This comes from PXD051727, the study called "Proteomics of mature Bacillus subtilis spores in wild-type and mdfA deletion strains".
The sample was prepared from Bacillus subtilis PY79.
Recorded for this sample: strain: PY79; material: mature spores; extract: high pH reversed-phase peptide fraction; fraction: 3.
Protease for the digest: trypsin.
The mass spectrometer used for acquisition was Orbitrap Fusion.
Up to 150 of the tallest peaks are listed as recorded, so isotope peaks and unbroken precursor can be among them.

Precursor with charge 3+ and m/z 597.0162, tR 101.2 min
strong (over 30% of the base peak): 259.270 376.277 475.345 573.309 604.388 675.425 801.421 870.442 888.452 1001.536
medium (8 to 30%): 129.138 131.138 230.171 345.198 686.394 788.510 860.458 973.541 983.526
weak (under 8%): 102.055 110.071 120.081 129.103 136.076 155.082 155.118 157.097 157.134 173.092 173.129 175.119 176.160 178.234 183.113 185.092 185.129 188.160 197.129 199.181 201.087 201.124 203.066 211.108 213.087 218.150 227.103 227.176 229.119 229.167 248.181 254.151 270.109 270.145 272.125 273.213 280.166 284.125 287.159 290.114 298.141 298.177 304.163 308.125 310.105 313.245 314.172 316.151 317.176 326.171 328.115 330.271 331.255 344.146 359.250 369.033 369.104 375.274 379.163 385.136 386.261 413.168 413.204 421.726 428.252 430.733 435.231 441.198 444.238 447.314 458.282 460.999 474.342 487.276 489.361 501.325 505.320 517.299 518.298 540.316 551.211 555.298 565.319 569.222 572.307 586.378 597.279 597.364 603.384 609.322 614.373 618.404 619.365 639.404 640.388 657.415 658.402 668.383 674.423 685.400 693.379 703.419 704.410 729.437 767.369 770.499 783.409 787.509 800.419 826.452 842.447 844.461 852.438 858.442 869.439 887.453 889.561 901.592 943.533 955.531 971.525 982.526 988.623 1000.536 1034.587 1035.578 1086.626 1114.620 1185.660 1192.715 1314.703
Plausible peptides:
- [TMT6plex]-N[Deamidated]LDLDSIIAEVK[TMT6plex]	very high
Elemental formula: C74[13C]8H139N15[15N]2O26; Calculated mass: 1788.0286 Da; Matched intensity: 83%; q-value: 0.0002
Interpreted peaks: 376.277 y(1) | 475.345 y(2) | 604.388 y(3) | 675.425 y(4) | 788.510 y(5) | 901.592 y(6) | 988.623 y(7) | 345.198 b(1) | 458.282 b(2) | 573.309 b(3) | 686.394 b(4) | 801.421 b(5) | 888.452 b(6) | 1001.536 b(7) | 1114.620 b(8) | 1185.660 b(9) | 1314.703 b(10) | 359.250 y(1)-NH3 | 586.378 y(3)-H2O | 657.415 y(4)-H2O | 658.402 y(4)-NH3 | 770.499 y(5)-H2O | 1086.626 y(8)-NH3 | 555.298 b(3)-H2O | 668.383 b(4)-H2O | 783.409 b(5)-H2O | 870.442 b(6)-H2O | 983.526 b(7)-H2O | 860.458 a(6) | 973.541 a(7) | 157.134 int(IA-CO) | 173.092 int(AE-CO) | 173.129 int(SI-CO) | 183.113 int(SI-H2O) | 185.129 int(IA) | 199.181 int(II-CO) | 201.087 int(AE) | 201.124 int(SI) | 203.066 int(DS) | 227.176 int(II) | 229.119 int(LD) | 298.141 int(LDS-H2O) | 314.172 int(IAE) | 316.151 int(LDS) | 344.146 int(DLD) | 102.055 imm(E) | 230.171 whole tag | 129.138 tag reporter | 131.138 tag reporter